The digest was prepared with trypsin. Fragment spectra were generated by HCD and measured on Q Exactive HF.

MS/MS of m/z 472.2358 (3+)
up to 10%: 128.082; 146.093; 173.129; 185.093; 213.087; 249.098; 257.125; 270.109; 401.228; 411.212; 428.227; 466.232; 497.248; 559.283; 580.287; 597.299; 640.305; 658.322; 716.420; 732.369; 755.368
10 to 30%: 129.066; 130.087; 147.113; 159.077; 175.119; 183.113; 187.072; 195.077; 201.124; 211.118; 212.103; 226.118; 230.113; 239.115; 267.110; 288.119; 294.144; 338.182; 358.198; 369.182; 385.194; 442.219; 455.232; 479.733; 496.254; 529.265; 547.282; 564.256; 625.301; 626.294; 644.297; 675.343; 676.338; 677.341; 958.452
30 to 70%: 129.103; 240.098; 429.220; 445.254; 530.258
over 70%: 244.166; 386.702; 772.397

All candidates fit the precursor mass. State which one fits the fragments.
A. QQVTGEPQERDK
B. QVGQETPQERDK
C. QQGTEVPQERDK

Answer: A

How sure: secure, 99%
Ions assigned:
- 147.113: y1
- 547.282: y4
- 675.343: y5
- 772.397: y6
- 386.702: y6^2
- 958.452: y8
- 479.733: y8^2
- 530.258: y9^2
- 257.125: b2
- 129.103: y1-18
- 130.087: y1-17
- 658.322: y5-17
- 755.368: y6-17
- 442.219: y7-18^2
- 239.115: b2-18
- 240.098: b2-17
- 338.182: b3-18
- 496.254: b5-18
- 625.301: b6-18
- 466.232: p-18^3
- 159.077: internal TG
- 173.129: internal VT-28
- 183.113: internal VT-18
- 187.072: internal GE
- 201.124: internal VT
- 226.118: internal PQ
- 270.109: internal TGE-18
- 288.119: internal TGE
- 626.294: internal PQERD